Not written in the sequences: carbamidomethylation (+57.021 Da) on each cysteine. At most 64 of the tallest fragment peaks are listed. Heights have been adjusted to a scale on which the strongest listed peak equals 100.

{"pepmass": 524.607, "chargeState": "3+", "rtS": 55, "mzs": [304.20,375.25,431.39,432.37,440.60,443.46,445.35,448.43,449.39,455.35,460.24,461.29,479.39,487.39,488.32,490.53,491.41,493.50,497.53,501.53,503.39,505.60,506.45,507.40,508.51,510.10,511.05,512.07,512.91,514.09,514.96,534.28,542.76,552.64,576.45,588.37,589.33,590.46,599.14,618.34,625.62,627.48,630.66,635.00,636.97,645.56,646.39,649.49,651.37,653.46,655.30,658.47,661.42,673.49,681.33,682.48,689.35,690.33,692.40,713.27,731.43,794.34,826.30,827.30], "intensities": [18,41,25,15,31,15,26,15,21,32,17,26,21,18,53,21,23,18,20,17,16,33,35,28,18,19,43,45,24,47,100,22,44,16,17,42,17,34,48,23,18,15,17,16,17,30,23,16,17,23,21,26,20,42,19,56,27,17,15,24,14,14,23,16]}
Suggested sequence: GVHVVTVNDYLAQ(deam)R [98%]
Modified residues: deamidation on Q13; Chemical formula: C69H110N20O22; Calculated monoisotopic mass: 1570.8104 Da; Share of listed intensity explained: 24%; Backbone bonds with an ion: 8 of 13; Observed mass: 1570.799 Da
Fragment annotation: 304.20 y2; 375.25 y3; 488.32 y4; 651.37 y5; 440.60 y7²⁺; 490.53 y8²⁺; 590.46 y10²⁺; 505.60 y13³⁺; 692.40 b7; 461.29 b9²⁺; 542.76 b10²⁺; 599.14 b11²⁺; 635.00 b12²⁺

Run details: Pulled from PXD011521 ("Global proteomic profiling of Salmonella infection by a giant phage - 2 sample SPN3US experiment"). enzyme=trypsin. Data acquired on LTQ Orbitrap Velos. Fragment tolerance: 0.5 m/z.